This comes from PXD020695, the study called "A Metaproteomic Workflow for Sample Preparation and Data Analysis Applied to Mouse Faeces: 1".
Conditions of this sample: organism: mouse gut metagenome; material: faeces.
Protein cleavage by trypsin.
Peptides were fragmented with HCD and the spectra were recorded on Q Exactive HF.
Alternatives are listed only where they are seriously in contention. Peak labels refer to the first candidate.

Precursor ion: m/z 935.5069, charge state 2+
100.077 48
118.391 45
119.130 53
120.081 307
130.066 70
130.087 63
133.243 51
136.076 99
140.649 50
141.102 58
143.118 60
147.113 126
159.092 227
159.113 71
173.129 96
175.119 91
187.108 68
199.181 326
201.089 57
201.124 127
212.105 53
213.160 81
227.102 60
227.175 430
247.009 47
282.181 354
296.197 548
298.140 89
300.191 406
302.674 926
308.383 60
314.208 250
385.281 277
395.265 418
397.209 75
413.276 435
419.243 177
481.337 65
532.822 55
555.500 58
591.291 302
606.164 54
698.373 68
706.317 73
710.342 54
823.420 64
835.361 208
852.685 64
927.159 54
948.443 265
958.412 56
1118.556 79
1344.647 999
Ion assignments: y12 at 1344.647, b3-H2O at 296.197, b4 at 413.276, b2 at 227.175, b4-H2O at 395.265, int. LSV at 300.191, int. LSV-H2O at 282.181, a2 at 199.181, y5 at 591.291, a4 at 385.281, y8 at 948.443, b3 at 314.208, y7 at 835.361, y3 at 419.243, int. LS at 201.124, int. LS-CO at 173.129, y1 at 175.119, int. PEA at 298.140, int. VL at 213.160, y10 at 1118.556, int. PEAV at 397.209, y6 at 706.317, int. SV-CO at 159.113, int. SV at 187.108, int. PE at 227.102, int. EA at 201.089
Sequence: ILSVLPEAVIEDGDIMR (confidence 0.99)
PTMs: none
Elemental formula: C82H140N20O27S
Intensity explained: 68%
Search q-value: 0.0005
Neutral mass: 1868.999 Da